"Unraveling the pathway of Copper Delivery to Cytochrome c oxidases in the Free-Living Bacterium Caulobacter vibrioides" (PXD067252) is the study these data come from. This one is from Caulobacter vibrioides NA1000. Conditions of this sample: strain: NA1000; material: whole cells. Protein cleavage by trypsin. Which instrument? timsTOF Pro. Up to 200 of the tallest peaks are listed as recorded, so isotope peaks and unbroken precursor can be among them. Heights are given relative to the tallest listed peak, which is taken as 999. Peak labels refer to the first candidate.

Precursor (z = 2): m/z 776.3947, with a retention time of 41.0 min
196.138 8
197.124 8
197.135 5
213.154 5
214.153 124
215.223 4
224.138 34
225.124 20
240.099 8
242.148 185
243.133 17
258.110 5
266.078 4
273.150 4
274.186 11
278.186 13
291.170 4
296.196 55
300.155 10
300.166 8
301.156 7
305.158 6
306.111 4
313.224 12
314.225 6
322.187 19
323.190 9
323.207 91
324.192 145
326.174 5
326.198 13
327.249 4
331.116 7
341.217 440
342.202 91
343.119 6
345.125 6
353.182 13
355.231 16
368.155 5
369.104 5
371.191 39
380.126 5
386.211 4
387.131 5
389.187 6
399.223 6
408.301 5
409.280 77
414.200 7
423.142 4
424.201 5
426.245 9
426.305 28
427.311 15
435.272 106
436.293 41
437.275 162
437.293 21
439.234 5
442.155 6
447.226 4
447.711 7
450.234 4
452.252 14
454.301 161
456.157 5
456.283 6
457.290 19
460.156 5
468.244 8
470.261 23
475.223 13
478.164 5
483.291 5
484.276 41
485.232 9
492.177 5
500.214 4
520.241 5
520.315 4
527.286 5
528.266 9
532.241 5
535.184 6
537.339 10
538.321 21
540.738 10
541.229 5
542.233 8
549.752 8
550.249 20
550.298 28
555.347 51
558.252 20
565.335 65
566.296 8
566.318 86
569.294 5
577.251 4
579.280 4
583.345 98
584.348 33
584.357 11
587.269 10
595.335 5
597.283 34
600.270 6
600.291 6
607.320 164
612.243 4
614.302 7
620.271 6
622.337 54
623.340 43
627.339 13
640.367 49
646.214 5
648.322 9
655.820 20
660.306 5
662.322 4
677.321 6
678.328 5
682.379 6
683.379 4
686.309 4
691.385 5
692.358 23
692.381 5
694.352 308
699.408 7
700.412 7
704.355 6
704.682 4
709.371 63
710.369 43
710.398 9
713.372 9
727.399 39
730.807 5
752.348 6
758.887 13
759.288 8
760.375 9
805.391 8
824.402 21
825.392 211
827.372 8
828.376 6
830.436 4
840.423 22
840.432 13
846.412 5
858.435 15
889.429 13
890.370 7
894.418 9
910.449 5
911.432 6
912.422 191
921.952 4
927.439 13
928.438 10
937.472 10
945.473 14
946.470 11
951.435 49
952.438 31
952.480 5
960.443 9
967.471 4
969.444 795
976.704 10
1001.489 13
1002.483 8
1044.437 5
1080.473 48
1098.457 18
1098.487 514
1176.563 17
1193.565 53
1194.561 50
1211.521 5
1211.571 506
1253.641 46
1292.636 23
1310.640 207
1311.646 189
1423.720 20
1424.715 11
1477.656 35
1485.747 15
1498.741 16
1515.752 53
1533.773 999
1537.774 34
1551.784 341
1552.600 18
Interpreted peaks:
322.187 y2
435.272 y3
550.298 y4
607.320 y5
694.352 y6
825.392 y7
912.422 y8
969.444 y9
1098.487 y10
549.752 y10²⁺
1211.571 y11
1310.640 y12
655.820 y12²⁺
1423.720 y13
242.148 b2
341.217 b3
454.301 b4
583.345 b5
640.367 b6
727.399 b7
858.435 b8
945.473 b9
305.158 y2-NH3
677.321 y6-NH3
894.418 y8-H2O
447.711 y8-H2O²⁺
951.435 y9-H2O
1080.473 y10-H2O
540.738 y10-H2O²⁺
541.229 y10-NH3²⁺
1193.565 y11-H2O
597.283 y11-H2O²⁺
1292.636 y12-H2O
224.138 b2-H2O
225.124 b2-NH3
323.207 b3-H2O
324.192 b3-NH3
436.293 b4-H2O
437.275 b4-NH3
565.335 b5-H2O
566.318 b5-NH3
840.432 b8-H2O
214.153 a2
313.224 a3
426.305 a4
555.347 a5
699.408 a7
1551.784 precursor
243.133 int(LE)
300.155 int(LEG)
306.111 int(SMS)
342.202 int(VLE)
399.223 int(VLEG)
314.225 a3+i
427.311 a4+i
437.293 b4-H2O+i
584.348 b5+i
678.328 y6-NH3+i
946.470 b9+i
952.438 y9-H2O+i
1194.561 y11-H2O+i
1311.646 y12+i
1424.715 y13+i
First choice: QLVLEGSMSGDLFR
Estimated confidence: 50%
Other contenders: QLVIEGSMSGDLFR [50%]
Mass alone cannot separate the I and L versions.
Precursor neutral mass: 1550.775 Da